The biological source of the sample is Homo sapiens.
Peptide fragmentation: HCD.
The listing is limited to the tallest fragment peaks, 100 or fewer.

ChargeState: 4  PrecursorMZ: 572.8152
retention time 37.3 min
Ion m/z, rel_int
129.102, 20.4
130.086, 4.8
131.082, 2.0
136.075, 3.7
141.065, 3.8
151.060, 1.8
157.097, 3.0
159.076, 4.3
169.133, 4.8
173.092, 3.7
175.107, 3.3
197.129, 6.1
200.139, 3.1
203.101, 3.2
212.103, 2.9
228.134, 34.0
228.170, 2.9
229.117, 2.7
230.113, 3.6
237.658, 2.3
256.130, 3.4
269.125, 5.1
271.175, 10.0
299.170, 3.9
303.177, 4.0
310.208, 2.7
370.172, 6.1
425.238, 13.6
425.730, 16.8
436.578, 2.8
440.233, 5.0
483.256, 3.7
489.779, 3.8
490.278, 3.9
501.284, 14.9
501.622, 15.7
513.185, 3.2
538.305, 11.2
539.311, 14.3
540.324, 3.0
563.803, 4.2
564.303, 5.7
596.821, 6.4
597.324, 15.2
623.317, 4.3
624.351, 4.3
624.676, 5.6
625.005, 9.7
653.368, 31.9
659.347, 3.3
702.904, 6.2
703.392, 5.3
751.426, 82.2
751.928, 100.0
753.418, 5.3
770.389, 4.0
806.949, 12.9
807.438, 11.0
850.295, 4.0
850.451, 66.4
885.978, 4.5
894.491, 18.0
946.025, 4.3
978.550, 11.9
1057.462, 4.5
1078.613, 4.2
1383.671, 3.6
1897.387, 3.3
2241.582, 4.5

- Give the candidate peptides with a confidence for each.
  GGLATTGTQPVLDVKPEAIHQR (99%)

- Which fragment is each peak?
  y13(2+) iso1 751.93, y13(2+) 751.43, y7 850.45, b3 228.13, y11(2+) 653.37, y16(2+) 894.49, y7(2+) 425.73, y13(3+) iso1 501.62, y13(3+) 501.28, y9(2+) 539.31, int(PVLD) 425.24, y14-NH3(2+) 806.95, y8 978.55, a4 271.18, y10(2+) 596.82, y12(2+) 702.90, int(PV) 197.13, y3 440.23, int(PV-CO) 169.13, y16-NH3(2+) 885.98, y5 624.35, int(TG) 159.08, y20-H2O(2+) 1078.61, y2 303.18, y8(2+) iso1 490.28, b4 299.17, int(TG-H2O) 141.07, y8(2+) 489.78, int(AT) 173.09, b6-H2O 483.26, int(TQ) 230.11, b8 659.35, int(TT-CO) 175.11, int(TT) 203.10, a3 200.14, int(TQ-H2O) 212.10, int(VK) 228.17, int(LD) 229.12, int(TG-CO) 131.08

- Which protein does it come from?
  Fructose-1,6-bisphosphatase isozyme 2 (FBP2, O00757), residues 293 to 314.

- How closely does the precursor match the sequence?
  The deviation from the calculated m/z of 572.8144 is +1.4 ppm.

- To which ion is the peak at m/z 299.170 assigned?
  m/z 299.170 is due to b4, that is, the first 4 residues (GGLA), charge 1+.